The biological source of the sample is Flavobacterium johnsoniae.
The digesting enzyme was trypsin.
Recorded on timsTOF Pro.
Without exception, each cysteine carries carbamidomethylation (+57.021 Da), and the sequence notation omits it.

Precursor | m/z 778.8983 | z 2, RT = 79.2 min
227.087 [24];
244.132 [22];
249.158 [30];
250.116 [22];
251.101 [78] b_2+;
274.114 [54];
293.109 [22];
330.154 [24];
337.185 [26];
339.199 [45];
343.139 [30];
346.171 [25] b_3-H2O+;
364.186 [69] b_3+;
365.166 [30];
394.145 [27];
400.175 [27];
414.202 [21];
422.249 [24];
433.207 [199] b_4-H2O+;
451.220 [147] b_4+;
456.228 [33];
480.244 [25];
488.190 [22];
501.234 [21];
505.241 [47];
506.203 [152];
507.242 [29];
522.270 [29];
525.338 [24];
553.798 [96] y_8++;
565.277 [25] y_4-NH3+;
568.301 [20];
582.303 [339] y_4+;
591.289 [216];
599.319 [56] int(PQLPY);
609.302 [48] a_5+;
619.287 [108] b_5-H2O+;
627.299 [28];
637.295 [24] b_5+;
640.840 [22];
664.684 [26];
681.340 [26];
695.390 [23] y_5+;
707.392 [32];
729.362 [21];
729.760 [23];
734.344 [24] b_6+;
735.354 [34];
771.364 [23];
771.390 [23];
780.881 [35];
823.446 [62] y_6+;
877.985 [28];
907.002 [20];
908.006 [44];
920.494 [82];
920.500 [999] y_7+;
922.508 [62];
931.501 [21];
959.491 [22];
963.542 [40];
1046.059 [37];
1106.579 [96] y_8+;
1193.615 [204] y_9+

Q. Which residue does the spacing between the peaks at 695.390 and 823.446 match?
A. The distance between the peaks is 128.056, which fits the residue mass of glutamine (Q), 128.059.

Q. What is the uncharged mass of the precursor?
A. 1555.782 Da, from (m/z − 1.00728) × 2.

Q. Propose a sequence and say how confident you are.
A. SYLSWPQLPYFR - confident